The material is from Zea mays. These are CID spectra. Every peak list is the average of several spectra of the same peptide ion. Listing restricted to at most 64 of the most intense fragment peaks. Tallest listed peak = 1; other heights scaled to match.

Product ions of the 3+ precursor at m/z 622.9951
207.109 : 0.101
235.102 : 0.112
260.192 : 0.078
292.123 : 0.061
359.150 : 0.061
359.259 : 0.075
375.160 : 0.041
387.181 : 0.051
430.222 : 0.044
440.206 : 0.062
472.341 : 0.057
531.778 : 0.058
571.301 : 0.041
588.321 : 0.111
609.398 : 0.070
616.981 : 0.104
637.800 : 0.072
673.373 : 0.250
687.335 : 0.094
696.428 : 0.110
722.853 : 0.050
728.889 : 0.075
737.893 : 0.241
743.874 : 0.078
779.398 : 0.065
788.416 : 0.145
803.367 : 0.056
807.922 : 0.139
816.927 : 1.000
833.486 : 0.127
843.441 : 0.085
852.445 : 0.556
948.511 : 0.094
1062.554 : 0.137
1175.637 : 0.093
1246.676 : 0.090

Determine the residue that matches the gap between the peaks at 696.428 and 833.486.
A difference of 137.058 is observed; it matches histidine (H), residue mass 137.059.

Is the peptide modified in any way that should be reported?
No, none.

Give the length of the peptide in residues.
17 residues in total.

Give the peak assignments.
207.109 = a2; 235.102 = b2; 260.192 = y2; 292.123 = b3; 359.150 = internal AGTE; 359.259 = y3; 375.160 = b4-H2O; 387.181 = internal GTEV; 472.341 = y4; 531.778 = y9 2+; 588.321 = y10 2+; 609.398 = y5; 616.981 = parent-H2O 3+; 673.373 = y12 2+; 696.428 = y6; 728.889 = y13-H2O 2+; 737.893 = y13 2+; 788.416 = y14 2+; 807.922 = y15-H2O 2+; 816.927 = y15 2+; 833.486 = y7; 843.441 = y16-H2O 2+; 852.445 = y16 2+; 948.511 = y8; 1062.554 = y9; 1175.637 = y10; 1246.676 = y11

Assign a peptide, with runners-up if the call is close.
YAGTEVALNDHSHLVLK, firm